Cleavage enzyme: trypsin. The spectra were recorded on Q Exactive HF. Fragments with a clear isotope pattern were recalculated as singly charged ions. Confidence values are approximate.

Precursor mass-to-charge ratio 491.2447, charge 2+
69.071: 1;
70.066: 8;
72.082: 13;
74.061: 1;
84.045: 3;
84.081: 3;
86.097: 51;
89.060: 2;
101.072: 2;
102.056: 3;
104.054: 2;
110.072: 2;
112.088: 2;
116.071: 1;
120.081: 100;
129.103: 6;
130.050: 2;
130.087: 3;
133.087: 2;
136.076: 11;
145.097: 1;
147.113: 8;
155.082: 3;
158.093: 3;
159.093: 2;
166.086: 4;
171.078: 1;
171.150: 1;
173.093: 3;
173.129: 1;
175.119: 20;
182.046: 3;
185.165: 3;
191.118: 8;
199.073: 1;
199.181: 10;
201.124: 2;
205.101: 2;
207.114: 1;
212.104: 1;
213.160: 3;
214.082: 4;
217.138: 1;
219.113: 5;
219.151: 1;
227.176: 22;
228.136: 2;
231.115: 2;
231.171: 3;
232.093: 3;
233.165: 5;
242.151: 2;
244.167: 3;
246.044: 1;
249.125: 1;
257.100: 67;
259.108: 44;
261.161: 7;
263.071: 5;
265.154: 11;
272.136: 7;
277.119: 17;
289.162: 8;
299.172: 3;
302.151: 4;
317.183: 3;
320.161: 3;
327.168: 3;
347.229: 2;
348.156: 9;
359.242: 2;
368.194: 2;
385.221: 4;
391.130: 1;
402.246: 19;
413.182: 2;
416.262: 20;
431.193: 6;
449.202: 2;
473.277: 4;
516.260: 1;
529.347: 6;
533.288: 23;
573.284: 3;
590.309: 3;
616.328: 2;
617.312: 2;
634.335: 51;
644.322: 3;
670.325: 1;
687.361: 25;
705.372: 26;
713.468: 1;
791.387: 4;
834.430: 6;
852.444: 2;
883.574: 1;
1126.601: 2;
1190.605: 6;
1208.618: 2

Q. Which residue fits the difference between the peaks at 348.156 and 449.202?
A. The separation is 101.046, consistent with threonine (T) at residue mass 101.048.

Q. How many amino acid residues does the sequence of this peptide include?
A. The peptide has 8 residues.

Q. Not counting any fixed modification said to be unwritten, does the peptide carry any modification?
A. Yes: acetylation on the N-terminus.

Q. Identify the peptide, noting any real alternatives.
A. (ac)-SFATMLNR
Chance of being right: 0.99
Not ruled out: -

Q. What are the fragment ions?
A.
  175.12 y1
  289.16 y2
  402.25 y3
  533.29 y4
  634.34 y5
  705.37 y6
  852.44 y7
  130.05 b1
  277.12 b2
  348.16 b3
  449.20 b4
  158.09 y1-NH3
  272.14 y2-NH3
  385.22 y3-NH3
  516.26 y4-NH3
  616.33 y5-H2O
  617.31 y5-NH3
  687.36 y6-H2O
  834.43 y7-H2O
  259.11 b2-H2O
  431.19 b4-H2O
  102.06 a1
  249.13 a2
  320.16 a3
  145.10 internal-AT-CO
  155.08 internal-AT-H2O
  173.09 internal-AT
  191.12 internal-FA-CO
  219.11 internal-FA
  228.14 internal-LN
  74.06 imm T
  86.10 imm L/I
  104.05 imm M
  112.09 imm R-NH3
  120.08 imm F

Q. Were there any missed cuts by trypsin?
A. No missed sites.